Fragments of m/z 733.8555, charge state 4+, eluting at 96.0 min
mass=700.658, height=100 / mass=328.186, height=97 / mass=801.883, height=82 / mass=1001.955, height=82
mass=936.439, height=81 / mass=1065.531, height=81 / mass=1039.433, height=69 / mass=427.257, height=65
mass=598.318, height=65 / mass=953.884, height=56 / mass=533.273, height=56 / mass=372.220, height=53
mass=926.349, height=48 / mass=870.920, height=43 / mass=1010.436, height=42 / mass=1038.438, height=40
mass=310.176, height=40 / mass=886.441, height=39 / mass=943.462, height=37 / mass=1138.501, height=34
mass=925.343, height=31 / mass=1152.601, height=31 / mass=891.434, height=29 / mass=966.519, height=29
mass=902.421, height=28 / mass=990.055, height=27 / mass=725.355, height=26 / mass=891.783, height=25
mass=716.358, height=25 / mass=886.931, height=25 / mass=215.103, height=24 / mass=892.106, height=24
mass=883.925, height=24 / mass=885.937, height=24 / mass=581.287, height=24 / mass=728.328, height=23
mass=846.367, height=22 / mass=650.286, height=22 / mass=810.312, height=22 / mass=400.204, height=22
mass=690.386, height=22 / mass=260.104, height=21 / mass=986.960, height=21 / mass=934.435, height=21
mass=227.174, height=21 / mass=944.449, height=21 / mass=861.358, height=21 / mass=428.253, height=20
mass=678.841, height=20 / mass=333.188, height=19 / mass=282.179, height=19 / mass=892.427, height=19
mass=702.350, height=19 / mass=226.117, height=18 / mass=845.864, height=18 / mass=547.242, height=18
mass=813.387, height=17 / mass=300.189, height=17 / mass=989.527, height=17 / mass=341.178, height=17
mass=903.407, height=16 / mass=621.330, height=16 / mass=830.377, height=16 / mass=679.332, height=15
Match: MQMRPWLK[+58.0055]IDMDYTPDKQYTWK
Match confidence: 40%
Neutral mass: 2931.393 Da
Ions assigned:
260.104: b2
333.188: y2
533.273: y8^2
547.242: b4
679.332: b10^2
725.355: y5
830.377: b6
845.864: y13^2
846.367: y13^2+i
891.783: y20^3
902.421: y14^2
934.435: b14^2
943.462: b7
986.960: y15-NH3^2
1065.531: y8

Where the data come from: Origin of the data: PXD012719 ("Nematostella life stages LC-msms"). The analysed material came from Nematostella vectensis. Digestion: trypsin. Recorded with HCD fragmentation (instrument: Q Exactive).